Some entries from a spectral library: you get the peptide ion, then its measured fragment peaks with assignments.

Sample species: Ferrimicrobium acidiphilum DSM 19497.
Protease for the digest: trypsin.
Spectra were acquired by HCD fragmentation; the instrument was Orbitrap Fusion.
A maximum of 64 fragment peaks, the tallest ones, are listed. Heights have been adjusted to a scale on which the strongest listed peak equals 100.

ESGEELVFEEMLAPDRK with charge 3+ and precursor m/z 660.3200
    159.075 : 5 int. GE-CO
    170.044 : 6
    171.076 : 12
    173.401 : 15
    181.060 : 9
    187.071 : 50 int. GE
    189.086 : 13 a2
    199.070 : 15 b2-H2O
    210.088 : 5
    217.081 : 5 b2
    219.149 : 6
    241.081 : 6 int. EE-H2O
    243.134 : 5 int. EL
    259.092 : 12 int. EE
    274.103 : 6 b3
    277.117 : 10 int. FE
    293.669 : 5 y5^2
    298.103 : 22 int. GEE-H2O
    303.213 : 18 y2
    316.113 : 23 int. GEE
    342.202 : 5 int. ELV
    357.140 : 9
    367.122 : 6
    385.135 : 31 b4-H2O
    387.197 : 5
    403.147 : 6 b4
    406.159 : 11 int. FEE
    429.195 : 6 int. GEEL
    480.254 : 8 y8^2
    496.166 : 15
    514.178 : 34 b5-H2O
    515.293 : 80 y4
    537.199 : 5 int. FEEM
    544.773 : 14 y9^2
    576.625 : 5
    586.331 : 64 y5
    609.254 : 7
    618.308 : 100 y10^2
    627.262 : 15 b6-H2O
    667.843 : 99 y11^2
    699.415 : 44 y6
    724.384 : 82 y12^2
    726.327 : 8 b7-H2O
    744.346 : 6 b7
    749.356 : 6
    779.900 : 20 y13-H2O^2
    788.907 : 71 y13^2
    789.408 : 83 y13^2+i
    830.454 : 32 y7
    835.414 : 6
    835.927 : 5
    853.430 : 9 y14^2
    872.935 : 5 y15-H2O^2
    873.428 : 7 y15-NH3^2
    881.937 : 40 y15^2
    882.441 : 62 y15^2+i
    925.452 : 11 y16^2
    925.954 : 20 y16^2+i
    959.496 : 31 y8
    1020.447 : 5 b9
    1088.538 : 26 y9
    1150.490 : 6
    1235.607 : 37 y10
    1334.672 : 9 y11
Confidence in the match: confident, 99%